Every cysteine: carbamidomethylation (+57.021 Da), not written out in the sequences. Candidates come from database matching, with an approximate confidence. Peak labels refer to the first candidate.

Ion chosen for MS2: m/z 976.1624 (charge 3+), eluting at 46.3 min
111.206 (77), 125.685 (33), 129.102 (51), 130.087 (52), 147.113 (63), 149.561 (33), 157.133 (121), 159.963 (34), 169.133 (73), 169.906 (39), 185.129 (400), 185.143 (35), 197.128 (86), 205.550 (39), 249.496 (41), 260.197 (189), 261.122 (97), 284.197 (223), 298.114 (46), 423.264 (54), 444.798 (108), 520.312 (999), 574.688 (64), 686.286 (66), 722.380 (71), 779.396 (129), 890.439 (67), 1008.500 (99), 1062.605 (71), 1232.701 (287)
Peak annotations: 129.102 y1-H2O; 130.087 y1-NH3; 147.113 y1; 157.133 a2; 169.133 internal PV-CO; 185.129 b2; 197.128 internal PV; 260.197 y2; 261.122 internal PY; 284.197 b3; 423.264 y3; 520.312 y4; 686.286 internal PVMDDQ; 722.380 y6; 779.396 y7; 890.439 y8-NH3; 1008.500 y9; 1062.605 b10; 1232.701 b12
Candidates:
1. ALVVTIQEAHGLPVMDDQTQGSDPYIK isolated at M+1, probability 90%
Modifications: none
Elemental formula: C128H205N33O43S
Explained intensity: 85%
Organism: Homo sapiens
Observed mass: 2925.465 Da (M+1 peak)

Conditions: Sample from Homo sapiens. The protein sample was treated with trypsin for digestion. The method of fragmentation was HCD.